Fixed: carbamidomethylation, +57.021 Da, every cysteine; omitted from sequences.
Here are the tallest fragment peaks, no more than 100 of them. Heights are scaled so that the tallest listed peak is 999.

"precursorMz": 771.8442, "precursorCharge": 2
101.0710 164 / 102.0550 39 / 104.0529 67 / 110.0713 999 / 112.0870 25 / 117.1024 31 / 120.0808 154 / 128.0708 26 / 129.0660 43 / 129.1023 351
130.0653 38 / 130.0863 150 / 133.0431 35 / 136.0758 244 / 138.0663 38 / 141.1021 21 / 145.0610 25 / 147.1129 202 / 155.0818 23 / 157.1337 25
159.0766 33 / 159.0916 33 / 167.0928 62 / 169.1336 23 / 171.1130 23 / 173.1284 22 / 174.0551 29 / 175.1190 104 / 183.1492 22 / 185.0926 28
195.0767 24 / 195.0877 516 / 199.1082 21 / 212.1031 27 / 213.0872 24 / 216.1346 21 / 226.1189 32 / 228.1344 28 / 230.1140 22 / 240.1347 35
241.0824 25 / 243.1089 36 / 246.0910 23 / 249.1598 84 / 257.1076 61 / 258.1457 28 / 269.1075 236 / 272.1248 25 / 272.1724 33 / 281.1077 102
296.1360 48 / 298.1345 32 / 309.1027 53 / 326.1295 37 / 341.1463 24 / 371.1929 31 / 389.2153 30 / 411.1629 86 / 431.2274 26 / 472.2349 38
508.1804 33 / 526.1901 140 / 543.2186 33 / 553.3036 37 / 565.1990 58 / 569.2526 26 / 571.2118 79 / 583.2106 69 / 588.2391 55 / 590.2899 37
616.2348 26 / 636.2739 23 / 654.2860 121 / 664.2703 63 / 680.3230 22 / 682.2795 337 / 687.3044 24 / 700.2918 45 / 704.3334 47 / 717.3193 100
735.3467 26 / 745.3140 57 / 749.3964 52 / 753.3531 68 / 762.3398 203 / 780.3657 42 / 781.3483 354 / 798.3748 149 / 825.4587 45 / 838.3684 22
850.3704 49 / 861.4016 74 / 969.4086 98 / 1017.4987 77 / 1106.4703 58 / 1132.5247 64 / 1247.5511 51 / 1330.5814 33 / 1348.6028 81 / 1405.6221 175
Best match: no peptide assigned
Precursor neutral mass: 1541.674 Da

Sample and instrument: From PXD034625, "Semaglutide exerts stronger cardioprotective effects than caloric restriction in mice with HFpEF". The sample is from Mus musculus. Conditions of this sample: material: blood plasma. The peptides result from digestion with trypsin. Which fragmentation method? HCD.